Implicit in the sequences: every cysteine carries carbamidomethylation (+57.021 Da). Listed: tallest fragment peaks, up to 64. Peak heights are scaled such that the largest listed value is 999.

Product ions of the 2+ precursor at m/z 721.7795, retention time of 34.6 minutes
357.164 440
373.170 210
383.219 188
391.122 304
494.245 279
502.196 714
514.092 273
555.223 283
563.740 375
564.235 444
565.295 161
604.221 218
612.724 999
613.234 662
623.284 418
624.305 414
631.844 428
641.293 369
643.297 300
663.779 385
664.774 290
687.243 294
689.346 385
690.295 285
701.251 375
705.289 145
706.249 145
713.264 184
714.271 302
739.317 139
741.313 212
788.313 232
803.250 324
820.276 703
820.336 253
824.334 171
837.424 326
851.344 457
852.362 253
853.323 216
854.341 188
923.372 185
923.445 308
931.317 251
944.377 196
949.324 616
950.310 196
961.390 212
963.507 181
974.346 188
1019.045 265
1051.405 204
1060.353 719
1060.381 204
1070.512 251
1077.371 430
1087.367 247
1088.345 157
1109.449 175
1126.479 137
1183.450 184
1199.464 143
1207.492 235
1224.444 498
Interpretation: FAFQEDDS[Phospho]FEK
Confidence: 99%
Modified residues: phosphorylation on S8; Molecular formula: C62H84N13O25P; Monoisotopic mass: 1441.5439 Da; Explained intensity: 36%; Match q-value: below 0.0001; From protein: Mitochondrial fission regulator 2 (MTFR2, Q6P444); Position in protein: 321-331; Taxon: Homo sapiens; Neutral mass: 1441.544 Da
Fragment matches: 612.724 y9^2; 1060.353 y8-17; 820.276 y6; 949.324 y7; 1224.444 y9; 851.344 y7-98; 1077.371 y8; 623.284 b5; 563.740 y9-98^2; 803.250 y6-17; 687.243 y5-18; 494.245 b4; 931.317 y7-18; 604.221 y9-17^2; 853.323 b7; 713.264 precursor-17^2; 1126.479 y9-98

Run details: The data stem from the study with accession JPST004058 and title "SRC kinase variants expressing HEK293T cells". The sample under study is from Homo sapiens. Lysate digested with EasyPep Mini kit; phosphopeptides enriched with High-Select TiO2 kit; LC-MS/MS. Recorded for this sample: strain: HEK293T; material: cell lysate; extract: TiO2 phosphopeptide enrichment; genotype: GFP only (control). The digesting enzyme was trypsin.